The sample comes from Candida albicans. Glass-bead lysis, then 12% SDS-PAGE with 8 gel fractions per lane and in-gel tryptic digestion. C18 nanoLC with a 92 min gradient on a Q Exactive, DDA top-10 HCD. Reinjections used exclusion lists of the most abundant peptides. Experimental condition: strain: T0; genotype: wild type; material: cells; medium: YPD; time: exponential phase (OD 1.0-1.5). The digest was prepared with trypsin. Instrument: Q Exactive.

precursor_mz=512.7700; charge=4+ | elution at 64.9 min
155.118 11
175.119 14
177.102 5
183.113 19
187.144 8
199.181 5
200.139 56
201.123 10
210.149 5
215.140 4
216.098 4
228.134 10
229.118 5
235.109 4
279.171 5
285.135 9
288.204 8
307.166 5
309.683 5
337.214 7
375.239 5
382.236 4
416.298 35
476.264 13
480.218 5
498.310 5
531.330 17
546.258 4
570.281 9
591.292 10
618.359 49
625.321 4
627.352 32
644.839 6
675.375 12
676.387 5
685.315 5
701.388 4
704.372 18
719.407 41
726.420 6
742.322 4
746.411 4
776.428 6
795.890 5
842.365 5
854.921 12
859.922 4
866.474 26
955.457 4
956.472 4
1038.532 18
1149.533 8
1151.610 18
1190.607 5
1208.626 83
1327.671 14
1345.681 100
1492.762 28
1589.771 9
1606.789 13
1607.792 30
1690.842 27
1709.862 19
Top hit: NLLTNFHGLD(+57.02)FTSDKLR (0.80); alternatively NLLTNFH(+57.02)GLDFTSDKLR (0.05)
The peaks do not settle the modification site.
Protein: Small ribosomal subunit protein eS1 (RPS1, P40910); Precursor neutral mass: 2047.051 Da
Matched peaks for the leading candidate:
mz,ion
175.119,y1+
187.144,int. LT-CO
200.139,a2+
215.140,int. LT
216.098,int. TN
228.134,b2+
285.135,int. FH
288.204,y2+
309.683,y5++
416.298,y3+
480.218,int. HGLD(+57.02)
531.330,y4+
618.359,y5+
625.321,b16+++
701.388,y6-H2O+
719.407,y6+
866.474,y7+
1038.532,y8+
1151.610,y9+
1190.607,y10-H2O+
1208.626,y10+
1327.671,y11-H2O+
1345.681,y11+
1492.762,y12+
1589.771,y13-NH3+
1606.789,y13+